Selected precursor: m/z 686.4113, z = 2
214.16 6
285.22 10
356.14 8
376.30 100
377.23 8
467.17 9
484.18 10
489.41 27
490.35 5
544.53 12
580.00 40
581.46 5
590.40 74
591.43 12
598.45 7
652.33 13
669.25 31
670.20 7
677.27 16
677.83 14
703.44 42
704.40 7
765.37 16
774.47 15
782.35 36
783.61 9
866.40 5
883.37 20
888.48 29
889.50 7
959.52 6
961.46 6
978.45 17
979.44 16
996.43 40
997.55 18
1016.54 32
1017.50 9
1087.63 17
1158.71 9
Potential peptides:
#1 NVAAGANAITLK[TMT6plex] (99%)
Modified residues: a TMT 6/10/11-plex tag on K12
Monoisotopic mass: 1370.8085 Da
Matched intensity: 93%
Bond coverage: 10 of 11
Observed mass: 1370.808 Da
Residues whose order the peaks leave open: N1-V2
Peak labels: {"214.16": "b(2)", "285.22": "b(3)", "356.14": "b(4)", "376.30": "y(1)", "377.23": "y(1) isotope", "467.17": "b(6)-NH3", "484.18": "b(6)", "489.41": "y(2)", "490.35": "y(2) isotope", "544.53": "y(9)++", "580.00": "y(10)++", "590.40": "y(3)", "591.43": "y(3) isotope", "652.33": "b(8)-NH3", "669.25": "b(8)", "670.20": "b(8) isotope", "677.27": "parent-H2O++", "703.44": "y(4)", "704.40": "y(4) isotope", "765.37": "b(9)-NH3", "774.47": "y(5)", "782.35": "b(9)", "866.40": "b(10)-NH3", "883.37": "b(10)", "888.48": "y(6)", "889.50": "y(6) isotope", "959.52": "y(7)", "978.45": "b(11)-H2O", "996.43": "b(11)", "997.55": "b(11) isotope", "1016.54": "y(8)", "1017.50": "y(8) isotope", "1087.63": "y(9)", "1158.71": "y(10)"}

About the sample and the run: Sample: Paulinella chromatophora. Proteins were cut into peptides with trypsin. For these measurements the instrument was Orbitrap Fusion Lumos and fragmentation was done by CID. MS2 resolution: low (0.5 m/z tolerance).